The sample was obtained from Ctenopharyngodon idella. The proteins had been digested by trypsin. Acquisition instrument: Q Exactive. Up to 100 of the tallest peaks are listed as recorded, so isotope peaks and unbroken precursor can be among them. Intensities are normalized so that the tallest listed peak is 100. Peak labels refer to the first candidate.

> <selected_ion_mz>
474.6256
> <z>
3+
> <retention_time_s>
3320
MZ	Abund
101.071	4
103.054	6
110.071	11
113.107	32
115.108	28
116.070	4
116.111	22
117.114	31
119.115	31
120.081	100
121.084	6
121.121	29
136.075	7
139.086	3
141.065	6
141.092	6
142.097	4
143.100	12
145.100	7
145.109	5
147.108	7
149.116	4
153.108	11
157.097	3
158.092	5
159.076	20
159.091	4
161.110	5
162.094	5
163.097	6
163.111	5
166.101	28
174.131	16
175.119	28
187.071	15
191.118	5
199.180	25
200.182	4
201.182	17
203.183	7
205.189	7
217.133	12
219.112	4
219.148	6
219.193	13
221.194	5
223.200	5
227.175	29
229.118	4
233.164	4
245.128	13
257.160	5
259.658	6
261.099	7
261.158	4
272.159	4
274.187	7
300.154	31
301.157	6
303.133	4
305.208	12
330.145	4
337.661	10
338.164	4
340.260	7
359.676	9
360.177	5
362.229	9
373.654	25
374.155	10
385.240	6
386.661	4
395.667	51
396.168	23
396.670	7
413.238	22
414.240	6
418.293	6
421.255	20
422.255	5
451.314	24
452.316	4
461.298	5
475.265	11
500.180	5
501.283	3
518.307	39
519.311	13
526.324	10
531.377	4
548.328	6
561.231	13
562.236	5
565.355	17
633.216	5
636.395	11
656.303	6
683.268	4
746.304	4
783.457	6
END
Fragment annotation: y1 +K[iTRAQ8plex] at 451.314; y2 +N at 565.355; y3 +A at 636.395; y4 +F at 783.457; b2 +DA at 187.071; b3 +L at 300.154; b4 +L at 413.238; b5 +L at 526.324; y2-NH3 at 548.328; a2 at 159.076; a3 at 272.159; a4 at 385.240; reporter ion at 113.107; reporter ion at 115.108; reporter ion at 116.111; reporter ion at 117.114; reporter ion at 119.115; reporter ion at 121.121; b3 13C at 301.157; b4 13C at 414.240; y1 13C at 452.316
Possible identities:
  DALLLIFANK[iTRAQ8plex] (50%)
  DAIILIFANK[iTRAQ8plex] (50%)
The sequence fits with Ile and with Leu.